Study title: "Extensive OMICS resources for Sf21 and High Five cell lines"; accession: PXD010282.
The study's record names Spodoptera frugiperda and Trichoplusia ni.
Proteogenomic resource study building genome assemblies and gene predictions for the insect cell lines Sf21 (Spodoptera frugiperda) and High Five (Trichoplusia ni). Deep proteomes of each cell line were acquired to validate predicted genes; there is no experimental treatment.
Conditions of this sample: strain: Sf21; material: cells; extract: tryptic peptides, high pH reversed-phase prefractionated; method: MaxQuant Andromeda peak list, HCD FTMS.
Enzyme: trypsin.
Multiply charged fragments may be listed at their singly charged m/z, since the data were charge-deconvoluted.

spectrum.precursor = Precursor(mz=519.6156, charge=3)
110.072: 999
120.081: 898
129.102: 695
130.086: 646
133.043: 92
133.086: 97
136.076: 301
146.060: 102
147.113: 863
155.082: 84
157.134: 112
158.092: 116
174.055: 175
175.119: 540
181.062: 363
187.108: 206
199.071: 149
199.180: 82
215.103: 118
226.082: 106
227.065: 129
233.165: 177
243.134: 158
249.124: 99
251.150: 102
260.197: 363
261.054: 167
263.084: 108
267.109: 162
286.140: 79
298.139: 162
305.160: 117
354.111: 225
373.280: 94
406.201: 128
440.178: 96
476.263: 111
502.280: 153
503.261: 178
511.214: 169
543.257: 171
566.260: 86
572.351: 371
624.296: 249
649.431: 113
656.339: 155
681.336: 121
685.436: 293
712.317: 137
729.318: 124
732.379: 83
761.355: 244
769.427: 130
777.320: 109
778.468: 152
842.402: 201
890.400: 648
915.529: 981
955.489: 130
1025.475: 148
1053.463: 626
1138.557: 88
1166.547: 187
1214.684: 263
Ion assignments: 147.113 [y1], 260.197 [y2], 373.280 [y3], 649.431 [y5], 778.468 [y6], 915.529 [y7], 1214.684 [y10], 129.102 [y1-H2O], 130.086 [y1-NH3], 226.082 [b2-H2O], 227.065 [b2-NH3], 440.178 [b4-H2O], 511.214 [b5-H2O], 624.296 [b6-H2O], 761.355 [b7-H2O], 890.400 [b8-H2O], 1053.463 [b9-H2O], 1166.547 [b10-H2O], 187.108 [int(DV-CO)], 215.103 [int(DV)], 251.150 [int(IH)], 267.109 [int(HE)], 286.140 [int(VDA)], 543.257 [int(IHEY)], 110.072 [Imm-H], 136.076 [Imm-Y]
Rank 1: QDVDAIHEYLLLK
Certainty: 0.99
Mods: none
Chemical formula: C71H113N17O22
Precursor error: +0.2 ppm
Intensity explained: 56%
Residues the ladder does not order: Q1-V3, D4-I6, Y9-L10